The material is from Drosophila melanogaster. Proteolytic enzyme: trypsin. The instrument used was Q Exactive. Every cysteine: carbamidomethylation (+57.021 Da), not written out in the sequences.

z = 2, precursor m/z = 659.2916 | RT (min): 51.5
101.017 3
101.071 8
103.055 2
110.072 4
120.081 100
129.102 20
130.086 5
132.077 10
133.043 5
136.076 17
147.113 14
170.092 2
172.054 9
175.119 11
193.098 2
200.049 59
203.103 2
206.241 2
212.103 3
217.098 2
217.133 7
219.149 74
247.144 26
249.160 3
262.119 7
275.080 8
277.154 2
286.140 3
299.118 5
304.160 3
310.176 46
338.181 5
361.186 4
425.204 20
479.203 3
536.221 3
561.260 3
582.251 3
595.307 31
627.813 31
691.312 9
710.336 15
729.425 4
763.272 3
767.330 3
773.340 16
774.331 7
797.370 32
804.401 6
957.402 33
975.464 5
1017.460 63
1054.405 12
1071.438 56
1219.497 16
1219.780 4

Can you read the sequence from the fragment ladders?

Precursor m/z 659.2916 at 2+ works out to 1316.569 Da neutral mass.

We read the y series from the C-terminus, starting from water plus a proton (19.018):
y1 147.113: +128.095 = K
y2 310.176: +163.063 = Y
y3 425.204: +115.028 = D
y5 595.307: +170.103 = a gap consistent with A + V, or G + L/I
y6 710.336: +115.029 = D
y7 797.370: +87.034 = S
y8 957.402: +160.032 = C(+57.02)
y9 1071.438: +114.036 = N
What remains between the final y ion and the whole peptide (MH+)? 246.14 = a gap consistent with F + V

b ladder as read from the N-terminus, with a proton (1.007) as the base:
b2 247.144: +246.137 = a gap consistent with F + V
b3 361.186: +114.042 = N

That gives (246.137 Da)NCSD(170.103 Da)DYK; these steps do not settle the rest.

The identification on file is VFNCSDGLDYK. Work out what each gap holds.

The gap of 246.137 is VF, calculated 246.137.
The gap of 170.103 is GL, calculated 170.106.
Its calculated mass is 1316.571 Da, and the precursor gives 1316.569.

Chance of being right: 99%
Identified fragments: 120.08 -> immonium F, 129.10 -> y1-H2O, 130.09 -> y1-NH3, 133.04 -> immonium C(cam), 136.08 -> immonium Y, 147.11 -> y1, 219.15 -> a2, 247.14 -> b2, 262.12 -> internal FN, 275.08 -> internal NC, 286.14 -> internal DGL, 310.18 -> y2, 361.19 -> b3, 425.20 -> y3, 479.20 -> y8++, 536.22 -> y9++, 595.31 -> y5, 710.34 -> y6, 763.27 -> b7-NH3, 797.37 -> y7, 957.40 -> y8, 1054.41 -> y9-NH3, 1071.44 -> y9